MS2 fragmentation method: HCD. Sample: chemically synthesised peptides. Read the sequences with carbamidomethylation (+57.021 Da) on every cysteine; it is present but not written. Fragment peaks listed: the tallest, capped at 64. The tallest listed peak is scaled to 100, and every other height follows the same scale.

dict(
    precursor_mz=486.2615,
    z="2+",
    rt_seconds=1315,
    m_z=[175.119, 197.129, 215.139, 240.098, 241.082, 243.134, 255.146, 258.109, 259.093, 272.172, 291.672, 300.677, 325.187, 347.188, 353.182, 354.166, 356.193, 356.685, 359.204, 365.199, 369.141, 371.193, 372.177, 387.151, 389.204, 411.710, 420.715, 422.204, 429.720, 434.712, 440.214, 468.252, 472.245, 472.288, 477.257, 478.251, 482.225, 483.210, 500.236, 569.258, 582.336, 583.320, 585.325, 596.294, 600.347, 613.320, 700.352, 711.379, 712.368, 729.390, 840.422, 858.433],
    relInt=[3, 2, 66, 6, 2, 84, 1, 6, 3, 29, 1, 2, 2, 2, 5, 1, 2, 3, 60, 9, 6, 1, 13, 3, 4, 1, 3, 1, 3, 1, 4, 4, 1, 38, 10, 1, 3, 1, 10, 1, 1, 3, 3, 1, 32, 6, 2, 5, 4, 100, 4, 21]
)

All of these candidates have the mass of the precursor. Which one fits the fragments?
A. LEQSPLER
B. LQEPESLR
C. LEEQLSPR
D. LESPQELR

LEEQLSPR (C). Number of matched b and y ions: 7 for A, 5 for B, 15 for C and 6 for D.

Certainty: firm, 99%
Labelled peaks: 175.119 y1 | 215.139 a2 | 240.098 internal EQ-H2O | 241.082 internal EE-H2O | 243.134 b2 | 255.146 y2-NH3 | 258.109 internal EQ | 259.093 internal EE | 272.172 y2 | 291.672 y5-H2O 2+ | 300.677 y5 2+ | 353.182 internal EQL-H2O | 354.166 b3-H2O | 356.193 y6-H2O 2+ | 356.685 y6-NH3 2+ | 359.204 y3 | 365.199 y6 2+ | 369.141 internal EEQ-H2O | 371.193 internal EQL | 372.177 b3 | 387.151 internal EEQ | 420.715 y7-H2O 2+ | 429.720 y7 2+ | 472.288 y4 | 477.257 prec-H2O 2+ | 482.225 b4-H2O | 483.210 b4-NH3 | 500.236 b4 | 582.336 y5-H2O | 583.320 y5-NH3 | 585.325 a5 | 596.294 b5-NH3 | 600.347 y5 | 613.320 b5 | 700.352 b6 | 711.379 y6-H2O | 712.368 y6-NH3 | 729.390 y6 | 840.422 y7-H2O | 858.433 y7